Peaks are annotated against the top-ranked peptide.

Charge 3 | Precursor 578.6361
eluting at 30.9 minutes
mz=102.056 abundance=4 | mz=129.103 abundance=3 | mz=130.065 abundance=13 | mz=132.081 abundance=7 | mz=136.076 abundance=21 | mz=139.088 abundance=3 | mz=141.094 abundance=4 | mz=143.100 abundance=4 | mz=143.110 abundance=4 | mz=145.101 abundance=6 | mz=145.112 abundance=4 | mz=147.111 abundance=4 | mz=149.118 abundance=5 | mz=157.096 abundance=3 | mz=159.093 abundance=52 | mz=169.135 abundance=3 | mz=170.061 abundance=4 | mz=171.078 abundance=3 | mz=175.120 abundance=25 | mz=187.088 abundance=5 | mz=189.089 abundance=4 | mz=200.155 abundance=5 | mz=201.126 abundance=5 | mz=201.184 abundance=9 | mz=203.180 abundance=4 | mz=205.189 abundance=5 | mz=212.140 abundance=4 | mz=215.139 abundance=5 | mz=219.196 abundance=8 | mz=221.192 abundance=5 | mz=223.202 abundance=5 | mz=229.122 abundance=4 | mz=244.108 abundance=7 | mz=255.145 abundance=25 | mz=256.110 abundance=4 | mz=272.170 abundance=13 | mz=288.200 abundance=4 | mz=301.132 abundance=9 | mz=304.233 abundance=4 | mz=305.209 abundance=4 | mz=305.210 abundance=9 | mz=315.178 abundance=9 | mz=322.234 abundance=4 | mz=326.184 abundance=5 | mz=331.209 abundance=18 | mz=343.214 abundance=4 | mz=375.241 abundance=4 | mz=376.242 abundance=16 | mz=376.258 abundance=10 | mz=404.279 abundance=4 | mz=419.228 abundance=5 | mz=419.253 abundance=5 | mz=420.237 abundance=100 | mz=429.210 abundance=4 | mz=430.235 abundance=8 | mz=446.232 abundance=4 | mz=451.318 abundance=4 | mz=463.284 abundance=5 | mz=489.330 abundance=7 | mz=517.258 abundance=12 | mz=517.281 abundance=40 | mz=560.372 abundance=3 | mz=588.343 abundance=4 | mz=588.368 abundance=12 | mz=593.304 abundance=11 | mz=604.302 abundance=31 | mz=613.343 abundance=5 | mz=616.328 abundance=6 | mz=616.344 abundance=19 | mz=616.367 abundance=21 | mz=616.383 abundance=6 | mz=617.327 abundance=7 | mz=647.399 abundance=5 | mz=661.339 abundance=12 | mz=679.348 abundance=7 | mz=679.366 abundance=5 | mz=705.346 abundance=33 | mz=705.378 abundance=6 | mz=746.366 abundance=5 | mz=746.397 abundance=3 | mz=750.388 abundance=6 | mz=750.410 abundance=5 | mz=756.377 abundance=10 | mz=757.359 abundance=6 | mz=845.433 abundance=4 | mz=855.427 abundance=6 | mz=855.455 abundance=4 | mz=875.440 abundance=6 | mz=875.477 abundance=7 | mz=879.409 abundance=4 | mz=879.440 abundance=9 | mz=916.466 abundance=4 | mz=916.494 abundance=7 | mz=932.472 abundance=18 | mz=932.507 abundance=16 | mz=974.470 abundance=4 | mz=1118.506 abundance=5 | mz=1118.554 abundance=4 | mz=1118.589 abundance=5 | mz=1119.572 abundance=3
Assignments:
175.120,y1
272.170,y2
343.214,y3
430.235,y4
517.281,y5
604.302,y6
705.346,y7
932.472,y10
1118.554,y11
420.237,b1
616.367,b3
916.494,b6
255.145,y2-NH3
326.184,y3-NH3
588.368,a3
215.139,internal LT
244.108,internal WG
159.093,Imm-W
305.210,intact tag
Top hit: (+304.21)-DPVWGGLTSSSAPR
Assignment confidence: secure, 99%
Lower-ranked matches: none
Mods: an iTRAQ 8-plex tag on the N-terminus | Formula: C69[13C]7H120N21[15N]O24 | Monoisotopic mass: 1732.9051 Da | Mass error: -10.7 ppm | Bond coverage: 11 of 13 | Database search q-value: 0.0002 | Source protein: Perilipin 4 (PLIN4, A0ABI8ARC9) | Protein positions: 1354-1367 | Protein's organism: Felis catus | Measured neutral mass: 1732.886 Da | Residues the ladder does not order: P2-V3

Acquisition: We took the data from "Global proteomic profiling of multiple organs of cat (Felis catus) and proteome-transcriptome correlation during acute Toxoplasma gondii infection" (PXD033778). The sample originates from Felis catus. The proteins underwent trypsin digestion. Acquired on TripleTOF 5600.